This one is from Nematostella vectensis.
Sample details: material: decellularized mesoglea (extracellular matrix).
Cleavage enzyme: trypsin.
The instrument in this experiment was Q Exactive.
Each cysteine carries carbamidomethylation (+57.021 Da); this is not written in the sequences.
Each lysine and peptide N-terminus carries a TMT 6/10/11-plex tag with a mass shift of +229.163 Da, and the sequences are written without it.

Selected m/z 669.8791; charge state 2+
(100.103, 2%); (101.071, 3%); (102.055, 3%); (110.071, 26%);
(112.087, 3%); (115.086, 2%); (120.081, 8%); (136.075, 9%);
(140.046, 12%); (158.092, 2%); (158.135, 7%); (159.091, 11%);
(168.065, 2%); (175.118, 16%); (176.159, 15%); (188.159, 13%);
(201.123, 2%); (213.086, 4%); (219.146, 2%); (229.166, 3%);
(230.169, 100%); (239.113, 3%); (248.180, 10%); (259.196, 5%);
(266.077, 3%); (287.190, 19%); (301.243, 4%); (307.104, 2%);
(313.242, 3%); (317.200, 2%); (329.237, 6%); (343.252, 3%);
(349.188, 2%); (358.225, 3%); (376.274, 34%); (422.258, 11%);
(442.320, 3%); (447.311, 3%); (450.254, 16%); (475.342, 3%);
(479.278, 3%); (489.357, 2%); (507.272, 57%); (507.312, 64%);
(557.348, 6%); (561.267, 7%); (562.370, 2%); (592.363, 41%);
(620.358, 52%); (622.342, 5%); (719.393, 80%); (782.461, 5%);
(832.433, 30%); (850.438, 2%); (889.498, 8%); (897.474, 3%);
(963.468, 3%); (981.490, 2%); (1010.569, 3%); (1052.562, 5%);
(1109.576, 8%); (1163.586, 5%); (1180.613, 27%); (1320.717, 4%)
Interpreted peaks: 376.274 y1 +K, 507.312 y2 +M, 622.342 y3 +D, 719.393 y4 +P, 889.498 y6 +GI, 1052.562 y7 +Y, 287.190 b1 +G, 450.254 b2 +Y, 507.272 b3 +G, 620.358 b4 +I, 832.433 b6 +PD, 963.468 b7 +M, 259.196 a1, 422.258 a2, 479.278 a3, 592.363 a4, 213.086 internal-PD, 136.075 immonium Y, 230.169 whole tag
Leading candidate: GYGIPDMK
Certainty: confident
Mods: only the fixed ones; Calculated mass: 1337.7419 Da; Precursor error: +1.3 ppm; Cleavages seen: 7 of 7; Neutral mass: 1337.744 Da; Stretches of unproven order: none